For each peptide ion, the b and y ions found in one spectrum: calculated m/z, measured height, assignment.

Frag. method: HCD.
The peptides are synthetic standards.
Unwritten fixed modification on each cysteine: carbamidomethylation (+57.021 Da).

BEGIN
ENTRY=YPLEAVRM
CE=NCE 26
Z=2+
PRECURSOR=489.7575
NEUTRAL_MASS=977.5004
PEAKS
mass=150.058;height=6 y1
mass=261.123;height=13 b2
mass=306.159;height=2 y2
mass=359.699;height=4 y6²⁺
mass=374.207;height=4 b3
mass=405.228;height=4 y3
mass=408.226;height=100 y7²⁺
mass=415.232;height=3 b7²⁺
mass=476.265;height=15 y4
mass=503.250;height=3 b4
mass=574.287;height=1 b5
mass=605.308;height=27 y5
mass=673.356;height=1 b6
mass=718.392;height=43 y6
mass=815.444;height=17 y7
END

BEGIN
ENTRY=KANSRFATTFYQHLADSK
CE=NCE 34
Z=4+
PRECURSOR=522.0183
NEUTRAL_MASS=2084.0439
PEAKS
mass=147.113;height=51 y1
mass=200.139;height=3 b2
mass=234.145;height=100 y2
mass=279.161;height=1 b5²⁺
mass=335.680;height=9 y6²⁺
mass=349.172;height=8 y3
mass=388.214;height=1 b7²⁺
mass=420.209;height=21 y4
mass=438.738;height=3 b8²⁺
mass=481.241;height=5 y8²⁺
mass=489.262;height=11 b9²⁺
mass=518.260;height=19 b13³⁺
mass=533.293;height=23 y5
mass=554.775;height=6 y9²⁺
mass=555.955;height=3 b14³⁺
mass=562.286;height=2 y14³⁺
mass=562.796;height=19 b10²⁺
mass=579.634;height=2 b15³⁺
mass=591.297;height=2 y15³⁺
mass=617.976;height=16 b16³⁺
mass=629.311;height=4 y16³⁺
mass=644.328;height=17 b11²⁺
mass=646.987;height=2 b17³⁺
mass=652.990;height=13 y17³⁺
mass=691.341;height=3 y12²⁺
mass=708.357;height=13 b12²⁺
mass=776.886;height=4 b13²⁺
mass=798.410;height=4 y7
mass=961.474;height=4 y8
mass=977.516;height=2 b9
mass=1108.542;height=3 y9
mass=1124.585;height=2 b10
mass=1287.648;height=8 b11
END

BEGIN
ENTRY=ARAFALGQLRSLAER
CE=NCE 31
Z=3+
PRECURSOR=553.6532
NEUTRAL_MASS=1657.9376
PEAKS
mass=175.119;height=100 y1
mass=228.146;height=5 b2
mass=299.183;height=2 b3
mass=304.162;height=1 y2
mass=422.754;height=2 y7²⁺
mass=488.283;height=2 y4
mass=515.294;height=31 y9²⁺
mass=517.288;height=7 b5
mass=542.822;height=5 b10²⁺
mass=571.836;height=4 y10²⁺
mass=575.315;height=9 y5
mass=586.338;height=2 b11²⁺
mass=607.354;height=9 y11²⁺
mass=630.372;height=6 b6
mass=642.880;height=4 b12²⁺
mass=678.399;height=9 b13²⁺
mass=680.888;height=8 y12²⁺
mass=687.394;height=7 b7
mass=716.407;height=26 y13²⁺
mass=742.920;height=40 b14²⁺
mass=815.452;height=4 b8
END

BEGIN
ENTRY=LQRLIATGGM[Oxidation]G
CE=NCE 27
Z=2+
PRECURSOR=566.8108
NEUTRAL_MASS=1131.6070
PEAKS
mass=223.075;height=54 y2
mass=242.150;height=10 b2
mass=280.096;height=29 y3
mass=337.118;height=45 y4
mass=398.251;height=16 b3
mass=398.756;height=1 b7²⁺
mass=427.266;height=3 b8²⁺
mass=438.165;height=51 y5
mass=455.777;height=29 b9²⁺
mass=509.202;height=56 y6
mass=510.269;height=1 y10²⁺
mass=511.335;height=19 b4
mass=529.295;height=22 b10²⁺
mass=622.286;height=6 y7
mass=624.419;height=100 b5
mass=695.456;height=72 b6
mass=735.371;height=3 y8
mass=796.504;height=57 b7
mass=853.525;height=29 b8
mass=891.472;height=15 y9
mass=910.547;height=72 b9
mass=1019.530;height=3 y10
END

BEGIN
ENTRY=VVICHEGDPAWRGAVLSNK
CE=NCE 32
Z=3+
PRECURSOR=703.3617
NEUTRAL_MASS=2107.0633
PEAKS
mass=147.113;height=21 y1
mass=199.144;height=32 b2
mass=261.156;height=12 y2
mass=312.228;height=6 b3
mass=348.188;height=14 y3
mass=461.272;height=5 y4
mass=472.259;height=2 b4
mass=599.838;height=100 y11²⁺
mass=609.318;height=5 b5
mass=685.862;height=6 y13²⁺
mass=688.399;height=3 y7
mass=750.384;height=11 y14²⁺
mass=774.872;height=9 b14²⁺
mass=795.382;height=4 b7
mass=818.913;height=23 y15²⁺
mass=824.407;height=11 b15²⁺
mass=880.949;height=7 b16²⁺
mass=898.928;height=18 y16²⁺
mass=910.409;height=37 b8
mass=924.465;height=5 b17²⁺
mass=955.471;height=12 y17²⁺
mass=981.486;height=4 b18²⁺
mass=1198.669;height=18 y11
mass=1370.718;height=4 y13
mass=1499.760;height=4 y14
END

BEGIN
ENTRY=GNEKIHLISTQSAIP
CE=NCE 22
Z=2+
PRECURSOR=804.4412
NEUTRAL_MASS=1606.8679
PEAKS
mass=116.071;height=2 y1
mass=229.155;height=2 y2
mass=301.114;height=1 b3
mass=542.293;height=1 b5
mass=611.333;height=2 b11²⁺
mass=654.849;height=2 b12²⁺
mass=679.352;height=1 b6
mass=690.367;height=35 b13²⁺
mass=746.910;height=100 b14²⁺
mass=792.436;height=1 b7
mass=905.520;height=4 b8
mass=1093.600;height=1 b10
mass=1221.659;height=1 b11
mass=1379.728;height=2 b13
mass=1492.812;height=1 b14
END

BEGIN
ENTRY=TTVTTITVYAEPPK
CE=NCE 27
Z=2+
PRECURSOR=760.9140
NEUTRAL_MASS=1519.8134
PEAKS
mass=147.113;height=2 y1
mass=203.103;height=29 b2
mass=244.166;height=6 y2
mass=302.171;height=9 b3
mass=341.218;height=100 y3
mass=403.219;height=16 b4
mass=470.261;height=10 y4
mass=504.266;height=4 b5
mass=541.298;height=8 y5
mass=617.350;height=2 b6
mass=704.361;height=29 y6
mass=718.398;height=2 b7
mass=803.430;height=20 y7
mass=904.477;height=96 y8
mass=1017.562;height=44 y9
mass=1118.609;height=44 y10
mass=1219.657;height=67 y11
mass=1318.725;height=20 y12
END

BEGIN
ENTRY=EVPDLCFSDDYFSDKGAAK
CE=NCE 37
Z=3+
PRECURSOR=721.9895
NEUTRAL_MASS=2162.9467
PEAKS
mass=147.113;height=58 y1
mass=218.150;height=29 y2
mass=229.118;height=33 b2
mass=289.187;height=11 y3
mass=326.171;height=89 b3
mass=346.208;height=70 y4
mass=474.303;height=91 y5
mass=551.264;height=12 y10²⁺
mass=589.330;height=32 y6
mass=676.362;height=100 y7
mass=805.843;height=11 y14²⁺
mass=823.431;height=93 y8
mass=986.494;height=42 y9
mass=1101.521;height=23 y10
mass=1216.548;height=16 y11
mass=1303.580;height=43 y12
mass=1450.649;height=24 y13
END